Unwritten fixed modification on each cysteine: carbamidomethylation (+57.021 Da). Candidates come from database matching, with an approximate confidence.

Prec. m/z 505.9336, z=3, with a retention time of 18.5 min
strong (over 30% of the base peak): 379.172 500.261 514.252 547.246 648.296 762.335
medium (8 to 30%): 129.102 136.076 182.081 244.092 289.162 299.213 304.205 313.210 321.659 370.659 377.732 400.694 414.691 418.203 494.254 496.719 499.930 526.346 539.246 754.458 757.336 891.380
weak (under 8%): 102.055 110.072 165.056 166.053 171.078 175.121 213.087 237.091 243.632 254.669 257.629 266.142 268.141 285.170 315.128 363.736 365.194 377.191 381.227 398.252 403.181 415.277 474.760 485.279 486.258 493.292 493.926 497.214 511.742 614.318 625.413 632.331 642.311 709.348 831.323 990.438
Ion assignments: y1 +R at 175.121 | y2 +N at 289.162 | y3 +E at 418.203 | y4 +E at 547.246 | y5 +T at 648.296 | y6 +N at 762.335 | y7 +E at 891.380 | y8 +V at 990.438 | b2 +QR at 285.170 | b3 +I at 398.252 | b4 +K at 526.346 | b5 +V at 625.413 | b5++ at 313.210 | b6 +E at 754.458 | b6++ at 377.732 | b8++ +NT at 485.279 | b10++ +EE at 614.318 | b2-NH3 at 268.141 | b3-NH3 at 381.227 | b4-H2O++ at 254.669 | b5-H2O++ at 304.205 | p-H2O+++ at 499.930 | p-NH3+++ at 500.261 | internal EN at 244.092 | immonium E at 102.055
Putative peptide: QRIKVENTEENR
Probability correct: 99%
Modifications: none
Elemental formula: C61H106N22O23
Monoisotopic mass: 1514.7801 Da
Precursor error: -0.8 ppm
Share of listed intensity explained: 43%
Cleavages seen: 10 of 11
From protein: Fructose-bisphosphate aldolase B (ALDOB, P05062)
Location: 45-56
Species: Homo sapiens
Neutral mass: 1514.779 Da

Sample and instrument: The sample is from Homo sapiens. Peptides were fragmented with HCD.